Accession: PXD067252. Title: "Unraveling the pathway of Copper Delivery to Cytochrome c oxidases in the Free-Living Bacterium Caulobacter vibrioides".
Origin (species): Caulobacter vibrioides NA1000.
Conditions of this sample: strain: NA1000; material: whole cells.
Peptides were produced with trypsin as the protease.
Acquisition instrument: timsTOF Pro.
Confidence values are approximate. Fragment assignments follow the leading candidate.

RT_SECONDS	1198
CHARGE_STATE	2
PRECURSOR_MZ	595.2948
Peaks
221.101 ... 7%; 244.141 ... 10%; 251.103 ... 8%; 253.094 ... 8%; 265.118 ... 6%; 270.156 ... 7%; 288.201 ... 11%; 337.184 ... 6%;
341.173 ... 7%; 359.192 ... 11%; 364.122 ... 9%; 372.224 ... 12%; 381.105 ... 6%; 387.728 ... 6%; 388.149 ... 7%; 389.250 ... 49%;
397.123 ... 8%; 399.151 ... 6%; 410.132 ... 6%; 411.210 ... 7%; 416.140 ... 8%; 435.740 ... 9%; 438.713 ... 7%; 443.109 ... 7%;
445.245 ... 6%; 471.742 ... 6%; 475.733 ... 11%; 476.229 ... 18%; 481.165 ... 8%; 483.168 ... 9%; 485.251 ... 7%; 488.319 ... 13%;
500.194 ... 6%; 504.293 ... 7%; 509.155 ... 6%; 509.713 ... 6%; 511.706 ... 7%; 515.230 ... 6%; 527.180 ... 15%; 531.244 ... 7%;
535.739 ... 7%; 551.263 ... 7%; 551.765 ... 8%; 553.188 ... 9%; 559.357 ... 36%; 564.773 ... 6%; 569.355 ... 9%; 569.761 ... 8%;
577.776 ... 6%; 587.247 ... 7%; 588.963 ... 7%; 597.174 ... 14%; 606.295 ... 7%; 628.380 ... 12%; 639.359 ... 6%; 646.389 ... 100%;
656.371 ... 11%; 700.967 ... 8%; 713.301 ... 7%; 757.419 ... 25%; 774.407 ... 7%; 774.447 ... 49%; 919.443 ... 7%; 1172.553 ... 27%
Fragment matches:
mz,ion
288.201,y2
389.250,y3
488.319,y4
559.357,y5
646.389,y6
774.447,y7
387.728,y7 2+
416.140,b4
372.224,y3-NH3
628.380,y6-H2O
757.419,y7-NH3
435.740,y8-H2O 2+
551.263,y10-NH3 2+
388.149,a4
359.192,SAVT internal
551.765,y10-NH3 2+ isotope
Best match: ADDNQSAVTIR [0.99]
Mods: none | Formula: C47H80N16O20 | Monoisotopic mass: 1188.5735 Da | Precursor mass error: +1.3 ppm | Matched intensity: 48% | Cleavages seen: 6 of 10 | Species: Caulobacter vibrioides | Measured neutral mass: 1188.575 Da